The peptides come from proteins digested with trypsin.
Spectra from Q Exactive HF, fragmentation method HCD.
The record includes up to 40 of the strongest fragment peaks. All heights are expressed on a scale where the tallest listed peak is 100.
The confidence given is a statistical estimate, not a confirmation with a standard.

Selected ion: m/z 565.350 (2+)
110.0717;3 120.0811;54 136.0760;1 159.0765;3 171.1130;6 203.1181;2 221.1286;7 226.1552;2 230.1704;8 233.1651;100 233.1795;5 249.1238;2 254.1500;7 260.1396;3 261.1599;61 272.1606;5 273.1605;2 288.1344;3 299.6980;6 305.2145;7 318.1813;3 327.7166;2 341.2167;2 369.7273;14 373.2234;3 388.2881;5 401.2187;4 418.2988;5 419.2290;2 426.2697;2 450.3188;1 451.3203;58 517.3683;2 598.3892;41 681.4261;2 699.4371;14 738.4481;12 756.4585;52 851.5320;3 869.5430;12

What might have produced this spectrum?
IFIGTFK(tmtpro)
Probability correct: 0.99

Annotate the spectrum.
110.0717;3 [unknown] 120.0811;54 [immonium F] 136.0760;1 [unknown] 159.0765;3 [internal GT] 171.1130;6 [internal IG] 203.1181;2 [unknown] 221.1286;7 [internal TF-CO] 226.1552;2 [unknown] 230.1704;8 [unknown] 233.1651;100 [a2] 233.1795;5 [unknown] 249.1238;2 [internal TF] 254.1500;7 [internal IGT-H2O] 260.1396;3 [unknown] 261.1599;61 [b2] 272.1606;5 [internal IGT] 273.1605;2 [unknown] 288.1344;3 [unknown] 299.6980;6 [unknown] 305.2145;7 [whole tag] 318.1813;3 [internal FIG] 327.7166;2 [unknown] 341.2167;2 [unknown] 369.7273;14 [y4-H2O(2+)] 373.2234;3 [unknown] 388.2881;5 [unknown] 401.2187;4 [unknown] 418.2988;5 [unknown] 419.2290;2 [internal FIGT] 426.2697;2 [y5-H2O(2+)] 450.3188;1 [unknown] 451.3203;58 [y1] 517.3683;2 [unknown] 598.3892;41 [y2] 681.4261;2 [y3-H2O] 699.4371;14 [y3] 738.4481;12 [y4-H2O] 756.4585;52 [y4] 851.5320;3 [y5-H2O] 869.5430;12 [y5]

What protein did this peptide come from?
Small nuclear ribonucleoprotein-associated proteins B and B' (SNRPB, P14678), residues 26 to 32; number of other genes with the same peptide: 1.